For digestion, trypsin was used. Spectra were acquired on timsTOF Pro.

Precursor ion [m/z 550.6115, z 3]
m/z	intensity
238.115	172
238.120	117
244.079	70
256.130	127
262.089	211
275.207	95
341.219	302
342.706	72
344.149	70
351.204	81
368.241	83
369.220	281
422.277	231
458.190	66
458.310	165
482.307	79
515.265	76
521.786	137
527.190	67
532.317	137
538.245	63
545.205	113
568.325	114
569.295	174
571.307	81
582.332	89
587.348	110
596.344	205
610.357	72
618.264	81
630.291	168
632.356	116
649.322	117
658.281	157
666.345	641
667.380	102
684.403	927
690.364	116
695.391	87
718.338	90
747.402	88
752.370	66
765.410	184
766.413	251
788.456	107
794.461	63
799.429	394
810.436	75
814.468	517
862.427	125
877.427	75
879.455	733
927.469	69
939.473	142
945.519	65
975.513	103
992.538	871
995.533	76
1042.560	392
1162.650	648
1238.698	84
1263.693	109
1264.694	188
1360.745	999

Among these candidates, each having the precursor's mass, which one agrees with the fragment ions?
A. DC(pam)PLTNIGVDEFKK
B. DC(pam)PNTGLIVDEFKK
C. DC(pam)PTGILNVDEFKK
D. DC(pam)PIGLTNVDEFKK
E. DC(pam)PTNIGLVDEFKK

Final answer: C, DC(pam)PTGILNVDEFKK. Ion matches (b and y): 8 for A, 8 for B, 13 for C, 9 for D and 9 for E.

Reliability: 99%
Ions assigned: y12+ = 1360.745, y8+ = 992.538, y7+ = 879.455, y10+ = 1162.650, y5+ = 666.345, int ILN = 341.219, y3+ = 422.277, a2+ = 262.089, int PTGILN = 596.344, y6+ = 765.410, a6+ = 630.291, b6+ = 658.281, int PTG = 256.130, y7-NH3+ = 862.427, y5-NH3+ = 649.322, int PTG-H2O = 238.120, y11++ = 632.356, b5+ = 545.205, y11+ = 1263.693, y8-NH3+ = 975.513, y2+ = 275.207, y6-H2O+ = 747.402, b5-H2O+ = 527.190, b13++ = 752.370, int NVDE = 458.190